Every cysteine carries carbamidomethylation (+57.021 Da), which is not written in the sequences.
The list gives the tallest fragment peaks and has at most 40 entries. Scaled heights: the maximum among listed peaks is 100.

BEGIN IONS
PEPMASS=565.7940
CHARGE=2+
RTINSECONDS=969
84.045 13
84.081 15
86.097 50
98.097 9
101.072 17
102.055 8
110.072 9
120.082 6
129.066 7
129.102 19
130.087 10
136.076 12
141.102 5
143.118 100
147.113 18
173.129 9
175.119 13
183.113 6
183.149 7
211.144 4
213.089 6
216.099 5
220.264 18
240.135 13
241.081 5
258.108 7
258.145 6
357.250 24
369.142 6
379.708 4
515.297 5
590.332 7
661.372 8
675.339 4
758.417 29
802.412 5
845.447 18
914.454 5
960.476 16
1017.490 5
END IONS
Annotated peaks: 84.045 [Imm-E-18], 84.081 [Imm-K-17], 86.097 [Imm-L/I], 101.072 [Imm-Q], 102.055 [Imm-E], 129.102 [y(1)-18], 130.087 [y(1)-17], 147.113 [y(1)], 173.129 [a(2)], 183.113 [b(2)-18], 357.250 [y(3)], 802.412 [y(7)], 1017.490 [y(9)]
Proposed peptide: LSQECGVPIK
Confidence in the match: 90%
Modified residues: only the fixed ones | Elemental formula: C48H83N13O16S | Theoretical neutral mass: 1129.5801 Da | Error: -5.9 ppm | Share of listed intensity explained: 37% | Bonds covered: 4 of 9 | Protein: D-serine dehydratase (DSD1, P53095) | Taxon: Saccharomyces cerevisiae | Neutral mass: 1129.573 Da

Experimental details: The sample was sourced from Saccharomyces cerevisiae. The sample: strain: BY4741; material: anti-HA immunoprecipitate of cell lysate; genotype: rub1 deletion expressing HA-tagged P. falciparum NEDD8; treatment: anti-HA immunoprecipitation; medium: YPD; extract: in-gel tryptic digest. The peptides come from proteins digested with trypsin. The instrument in this experiment was Q Exactive HF; ions were fragmented by HCD.